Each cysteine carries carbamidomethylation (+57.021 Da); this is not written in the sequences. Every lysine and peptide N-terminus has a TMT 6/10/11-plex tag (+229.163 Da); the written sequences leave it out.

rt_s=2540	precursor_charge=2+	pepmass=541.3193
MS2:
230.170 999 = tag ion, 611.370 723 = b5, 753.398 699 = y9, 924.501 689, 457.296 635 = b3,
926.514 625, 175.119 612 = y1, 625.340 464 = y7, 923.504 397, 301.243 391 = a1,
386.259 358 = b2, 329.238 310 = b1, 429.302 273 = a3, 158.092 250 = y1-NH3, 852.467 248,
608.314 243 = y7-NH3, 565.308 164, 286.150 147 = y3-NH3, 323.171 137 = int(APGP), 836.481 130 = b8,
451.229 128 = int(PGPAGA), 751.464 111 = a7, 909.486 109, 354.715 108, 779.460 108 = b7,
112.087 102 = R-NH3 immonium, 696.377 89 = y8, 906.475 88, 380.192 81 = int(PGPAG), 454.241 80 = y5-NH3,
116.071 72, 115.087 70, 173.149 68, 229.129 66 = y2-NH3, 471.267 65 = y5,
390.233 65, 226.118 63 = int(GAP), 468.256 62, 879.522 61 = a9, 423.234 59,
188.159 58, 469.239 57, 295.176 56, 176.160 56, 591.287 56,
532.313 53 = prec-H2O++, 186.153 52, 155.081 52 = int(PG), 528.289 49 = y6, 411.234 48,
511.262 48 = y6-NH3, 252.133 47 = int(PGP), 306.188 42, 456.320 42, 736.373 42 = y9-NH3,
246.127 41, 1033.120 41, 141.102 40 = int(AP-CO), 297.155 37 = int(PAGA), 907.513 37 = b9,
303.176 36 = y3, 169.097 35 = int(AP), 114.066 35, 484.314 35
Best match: VGAPGPAGAR
Probability correct: 99%
Mods: only the fixed ones; Elemental formula: C44[13C]4H81N14[15N]O13; Precursor error: -0.2 ppm; Share of listed intensity explained: 69%; Backbone bonds with an ion: 8 of 9; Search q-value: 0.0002; From protein: Collagen alpha-2(I) chain (Col1a2, Q01149); Protein positions: 231-240; Residues whose order the peaks leave open: P6-A7

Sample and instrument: Sample origin: Mus musculus. The digestion used trypsin. Instrument used: Q Exactive. Fragmentation used: HCD.